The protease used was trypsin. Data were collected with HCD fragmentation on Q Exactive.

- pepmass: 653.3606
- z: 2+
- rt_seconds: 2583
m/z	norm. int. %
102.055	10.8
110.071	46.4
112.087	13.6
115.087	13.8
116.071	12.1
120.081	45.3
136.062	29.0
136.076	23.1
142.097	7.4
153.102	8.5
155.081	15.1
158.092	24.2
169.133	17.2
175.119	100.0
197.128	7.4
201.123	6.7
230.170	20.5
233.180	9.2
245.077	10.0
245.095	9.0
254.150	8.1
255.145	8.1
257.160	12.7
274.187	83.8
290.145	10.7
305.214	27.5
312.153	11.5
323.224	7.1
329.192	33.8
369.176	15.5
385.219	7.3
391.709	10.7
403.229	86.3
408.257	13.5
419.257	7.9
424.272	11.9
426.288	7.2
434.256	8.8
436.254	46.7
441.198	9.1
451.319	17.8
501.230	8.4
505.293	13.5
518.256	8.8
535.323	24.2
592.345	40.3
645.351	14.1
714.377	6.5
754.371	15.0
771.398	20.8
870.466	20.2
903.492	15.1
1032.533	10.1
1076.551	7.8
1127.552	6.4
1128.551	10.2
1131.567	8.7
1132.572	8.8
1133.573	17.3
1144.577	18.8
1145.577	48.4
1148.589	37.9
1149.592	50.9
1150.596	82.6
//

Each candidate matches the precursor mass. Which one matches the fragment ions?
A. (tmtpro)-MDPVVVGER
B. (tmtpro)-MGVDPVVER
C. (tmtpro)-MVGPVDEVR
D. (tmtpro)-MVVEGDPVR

Select C ((tmtpro)-MVGPVDEVR). Number of matched b and y ions: 3 for A, 7 for B, 12 for C and 7 for D.

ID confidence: 99%
Annotated peaks: 102.055 = immonium E, 112.087 = immonium R-NH3, 158.092 = y1-NH3, 175.119 = y1, 254.150 = int. VGP, 257.160 = y2-NH3, 274.187 = y2, 305.214 = cleaved tag, 312.153 = int. PVD, 369.176 = int. GPVD, 385.219 = y3-H2O, 403.229 = y3, 408.257 = a1, 436.254 = b1, 441.198 = int. PVDE, 501.230 = y4-NH3, 518.256 = y4, 535.323 = b2, 592.345 = b3, 714.377 = y6, 754.371 = y7-NH3, 771.398 = y7, 870.466 = y8, 903.492 = b6, 1032.533 = b7